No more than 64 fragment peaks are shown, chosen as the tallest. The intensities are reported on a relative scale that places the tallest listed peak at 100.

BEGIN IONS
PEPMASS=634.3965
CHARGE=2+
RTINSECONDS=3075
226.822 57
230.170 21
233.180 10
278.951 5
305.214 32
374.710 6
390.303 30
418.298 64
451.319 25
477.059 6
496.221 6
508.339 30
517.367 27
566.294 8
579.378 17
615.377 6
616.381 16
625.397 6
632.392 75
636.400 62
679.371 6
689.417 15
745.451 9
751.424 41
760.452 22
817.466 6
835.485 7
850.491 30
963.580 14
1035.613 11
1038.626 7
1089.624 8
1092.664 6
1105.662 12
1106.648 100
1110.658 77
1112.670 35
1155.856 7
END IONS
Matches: {"(tmtpro)-LVDGAGK(tmtpro)": 0.99}
Mods: a TMTpro tag on the N-terminus and a TMTpro tag on K7; Monoisotopic mass: 1266.7793 Da; Matched intensity: 52%; Backbone bonds with an ion: 6 of 6; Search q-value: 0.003; Protein: DNA-directed RNA polymerase subunit beta' (rpoC, Q6MJ10); Position in protein: 1061-1067; Organism: Bdellovibrio bacteriovorus; Measured neutral mass: 1266.778 Da; Termini: one end was not made by the enzyme
Marked peaks: 305.214 intact tag; 390.303 a1+; 418.298 b1+; 451.319 y1+; 508.339 y2+; 517.367 b2+; 579.378 y3+; 625.397 parent-H2O++; 632.392 b3+; 636.400 y4+; 689.417 b4+; 751.424 y5+; 760.452 b5+; 817.466 b6+; 850.491 y6+

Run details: The proteins had been digested by trypsin. What were the spectra measured on? Orbitrap Fusion Lumos.